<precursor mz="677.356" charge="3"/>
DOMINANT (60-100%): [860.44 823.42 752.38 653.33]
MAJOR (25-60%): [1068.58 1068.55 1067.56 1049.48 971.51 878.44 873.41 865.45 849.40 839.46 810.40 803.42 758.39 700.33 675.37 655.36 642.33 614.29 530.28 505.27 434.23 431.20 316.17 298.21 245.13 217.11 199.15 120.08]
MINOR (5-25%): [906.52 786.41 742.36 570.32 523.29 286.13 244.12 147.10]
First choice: VVVLHDKDTYGQGLADATK, 90%
Interpreted peaks:
| m/z | ion |
|---|---|
| 298.21 | b3 |
| 434.23 | y4 |
| 505.27 | y5 |
| 675.37 | y7 |
| 786.41 | y8-NH3 |
| 803.42 | y8 |
| 810.40 | y15(2+) |
| 860.44 | y9 |
| 906.52 | b8 |

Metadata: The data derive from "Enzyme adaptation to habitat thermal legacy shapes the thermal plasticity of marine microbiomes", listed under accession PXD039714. Sample details: organism: marine sediment microbial community; material: marine sediment proteome. Digestion: trypsin. Analysis was carried out on TripleTOF 5600.